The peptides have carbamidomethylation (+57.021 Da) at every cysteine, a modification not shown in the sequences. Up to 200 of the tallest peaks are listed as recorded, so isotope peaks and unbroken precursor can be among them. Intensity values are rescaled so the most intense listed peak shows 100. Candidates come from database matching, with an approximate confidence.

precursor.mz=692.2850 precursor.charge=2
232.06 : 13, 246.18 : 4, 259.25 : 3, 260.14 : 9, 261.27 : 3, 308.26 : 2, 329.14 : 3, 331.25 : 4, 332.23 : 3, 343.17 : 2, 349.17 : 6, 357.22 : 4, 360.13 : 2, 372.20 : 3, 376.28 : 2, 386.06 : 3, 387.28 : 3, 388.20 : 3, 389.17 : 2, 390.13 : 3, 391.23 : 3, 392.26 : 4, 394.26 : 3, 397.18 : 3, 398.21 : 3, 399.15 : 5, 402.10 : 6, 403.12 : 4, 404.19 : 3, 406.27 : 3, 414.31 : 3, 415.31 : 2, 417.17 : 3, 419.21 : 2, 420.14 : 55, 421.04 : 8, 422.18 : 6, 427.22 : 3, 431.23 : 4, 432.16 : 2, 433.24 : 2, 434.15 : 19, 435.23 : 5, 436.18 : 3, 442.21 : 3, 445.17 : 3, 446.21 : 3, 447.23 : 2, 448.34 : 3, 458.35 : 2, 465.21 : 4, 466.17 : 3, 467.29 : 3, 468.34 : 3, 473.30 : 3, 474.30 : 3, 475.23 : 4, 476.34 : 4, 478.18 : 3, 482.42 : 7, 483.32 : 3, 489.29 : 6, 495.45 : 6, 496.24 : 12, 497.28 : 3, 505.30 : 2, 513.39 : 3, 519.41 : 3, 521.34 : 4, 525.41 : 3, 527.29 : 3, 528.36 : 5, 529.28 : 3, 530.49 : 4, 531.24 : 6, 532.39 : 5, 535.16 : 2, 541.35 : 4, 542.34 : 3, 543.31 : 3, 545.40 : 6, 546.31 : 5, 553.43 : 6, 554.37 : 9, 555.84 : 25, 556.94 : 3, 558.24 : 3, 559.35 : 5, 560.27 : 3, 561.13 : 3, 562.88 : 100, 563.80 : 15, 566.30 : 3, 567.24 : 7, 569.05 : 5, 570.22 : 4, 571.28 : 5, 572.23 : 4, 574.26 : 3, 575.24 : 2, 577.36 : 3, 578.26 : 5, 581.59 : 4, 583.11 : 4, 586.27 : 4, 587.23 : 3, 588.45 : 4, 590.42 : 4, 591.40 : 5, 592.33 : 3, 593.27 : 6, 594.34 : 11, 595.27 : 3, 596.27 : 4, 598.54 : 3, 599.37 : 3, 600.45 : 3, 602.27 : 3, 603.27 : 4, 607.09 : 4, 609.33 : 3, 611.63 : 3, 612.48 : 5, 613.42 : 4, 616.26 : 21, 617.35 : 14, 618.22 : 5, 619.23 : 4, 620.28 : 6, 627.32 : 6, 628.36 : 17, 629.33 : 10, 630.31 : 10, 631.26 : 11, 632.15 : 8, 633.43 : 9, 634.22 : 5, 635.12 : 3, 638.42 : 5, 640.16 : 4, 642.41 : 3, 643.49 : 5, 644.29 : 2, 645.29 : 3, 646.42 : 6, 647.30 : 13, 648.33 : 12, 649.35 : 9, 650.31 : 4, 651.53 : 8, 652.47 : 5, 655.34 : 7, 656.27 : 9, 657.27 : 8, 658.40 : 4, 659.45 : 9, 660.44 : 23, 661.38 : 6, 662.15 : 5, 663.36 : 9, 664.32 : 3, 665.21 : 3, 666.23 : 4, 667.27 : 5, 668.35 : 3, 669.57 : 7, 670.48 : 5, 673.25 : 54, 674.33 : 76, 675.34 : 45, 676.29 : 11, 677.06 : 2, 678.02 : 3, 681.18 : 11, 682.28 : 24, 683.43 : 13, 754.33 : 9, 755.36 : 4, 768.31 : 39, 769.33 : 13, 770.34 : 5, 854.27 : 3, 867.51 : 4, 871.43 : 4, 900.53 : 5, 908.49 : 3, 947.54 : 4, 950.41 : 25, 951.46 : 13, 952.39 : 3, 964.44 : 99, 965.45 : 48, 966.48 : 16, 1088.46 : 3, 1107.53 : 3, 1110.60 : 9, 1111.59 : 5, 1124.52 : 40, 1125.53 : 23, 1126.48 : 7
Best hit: CVCPVSNAM(ox)CR(me)
Posterior probability: 90%
Molecular formula: C52H90N18O18S4 | Precursor mass error: -0.6 ppm
Matched peaks: {"562.88": "y9^2+", "964.44": "y8", "420.14": "b3", "965.45": "y8 13C", "1124.52": "y9", "768.31": "y6", "1125.53": "y9 13C", "616.26": "b5", "434.15": "y7^2+", "232.06": "a2", "769.33": "y6 13C", "496.24": "y3", "681.18": "y5", "260.14": "b2", "421.04": "b3 13C", "567.24": "y4", "349.17": "y2", "402.10": "b3-H2O", "497.28": "y3 13C"}

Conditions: In terms of species, the sample is from Homo sapiens. The proteins had been digested by trypsin. The spectra were recorded with CID fragmentation. MS2 resolution: low (0.5 m/z tolerance).